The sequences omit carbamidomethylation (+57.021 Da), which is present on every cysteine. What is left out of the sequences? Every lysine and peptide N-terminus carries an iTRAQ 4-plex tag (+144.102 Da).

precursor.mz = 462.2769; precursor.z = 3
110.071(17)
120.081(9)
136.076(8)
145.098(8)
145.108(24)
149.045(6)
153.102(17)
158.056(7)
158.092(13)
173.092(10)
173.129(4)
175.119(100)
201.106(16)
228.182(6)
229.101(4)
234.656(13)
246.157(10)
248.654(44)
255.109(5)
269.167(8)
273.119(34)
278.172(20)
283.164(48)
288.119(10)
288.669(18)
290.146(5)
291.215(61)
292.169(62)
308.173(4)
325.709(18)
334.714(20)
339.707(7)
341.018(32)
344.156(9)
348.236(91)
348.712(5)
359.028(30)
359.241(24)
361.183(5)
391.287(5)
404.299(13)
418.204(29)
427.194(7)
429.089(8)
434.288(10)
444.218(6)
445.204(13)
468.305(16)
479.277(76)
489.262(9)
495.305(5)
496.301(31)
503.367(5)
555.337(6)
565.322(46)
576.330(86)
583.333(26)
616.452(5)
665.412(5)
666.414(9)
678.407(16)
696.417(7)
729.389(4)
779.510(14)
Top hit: TIHSLIPMGK [99%]
Modifications: only the fixed ones
Molecular formula: C57[13C]6H109N15[15N]2O15S
Theoretical neutral mass: 1383.8152 Da
Error: -4.5 ppm
Matched intensity: 57%
Backbone bonds with an ion: 9 of 9
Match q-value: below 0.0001
Protein: Lipopolysaccharide-responsive and beige-like anchor protein (Lrba, Q9ESE1)
Organism: Mus musculus
Residues the ladder does not order: none
Fragment ions: imm. H 110.071; cleaved tag 145.108; int(PM-CO) 201.106; int(PM) 229.101; b1+ 246.157; b3++ 248.654; b4-H2O++ 283.164; y4++ 288.669; y1+ 291.215; b4++ 292.169; b5-H2O++ 339.707; y2+ 348.236; b5++ 348.712; b2+ 359.241; a3+ 468.305; y3+ 479.277; b3+ 496.301; a4+ 555.337; b4-H2O+ 565.322; y4+ 576.330; b4+ 583.333; b5-H2O+ 678.407; b5+ 696.417

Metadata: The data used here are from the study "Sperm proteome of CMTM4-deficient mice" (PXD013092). The biological source of the sample is Mus musculus. The sample: material: sperm; itraq mix: Cmtm4 knockout and wild type. Enzyme: trypsin. The spectra were recorded on Q Exactive.